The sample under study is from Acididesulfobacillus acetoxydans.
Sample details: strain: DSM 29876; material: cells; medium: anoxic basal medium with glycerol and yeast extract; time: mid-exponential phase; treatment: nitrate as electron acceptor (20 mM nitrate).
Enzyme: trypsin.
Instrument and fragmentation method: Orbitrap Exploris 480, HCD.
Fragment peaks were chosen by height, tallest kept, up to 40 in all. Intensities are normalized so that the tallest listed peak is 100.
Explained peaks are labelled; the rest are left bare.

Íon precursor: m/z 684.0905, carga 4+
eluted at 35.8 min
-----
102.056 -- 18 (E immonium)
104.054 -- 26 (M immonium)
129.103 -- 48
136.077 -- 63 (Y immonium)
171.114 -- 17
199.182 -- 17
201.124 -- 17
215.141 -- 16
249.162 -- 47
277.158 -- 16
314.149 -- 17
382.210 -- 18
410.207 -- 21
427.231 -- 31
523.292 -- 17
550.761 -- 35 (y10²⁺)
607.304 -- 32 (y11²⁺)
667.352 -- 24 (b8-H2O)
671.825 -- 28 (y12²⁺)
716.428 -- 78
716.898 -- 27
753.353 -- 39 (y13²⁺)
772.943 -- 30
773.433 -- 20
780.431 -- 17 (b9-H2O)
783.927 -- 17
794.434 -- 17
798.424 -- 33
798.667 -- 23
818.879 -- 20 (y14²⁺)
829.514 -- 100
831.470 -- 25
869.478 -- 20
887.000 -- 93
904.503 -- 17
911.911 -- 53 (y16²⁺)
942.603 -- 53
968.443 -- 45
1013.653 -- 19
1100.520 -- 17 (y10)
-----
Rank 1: AGTSPTVAILGEMYELGEESKSGHNR
Assignment confidence: very likely, 90%
Elemental formula: C115H185N33O42S; Precursor error: +9.3 ppm; Share of listed intensity explained: 29%; Cleavages seen: 6 of 25; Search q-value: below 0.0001; Protein: UDP-N-acetylmuramoyl-tripeptide--D-alanyl-D-alanine ligase (murF, A0A8S0WHS8); Position in protein: 367-392; Order not shown by the fragments: A1-L10, G11-E12, G17-R26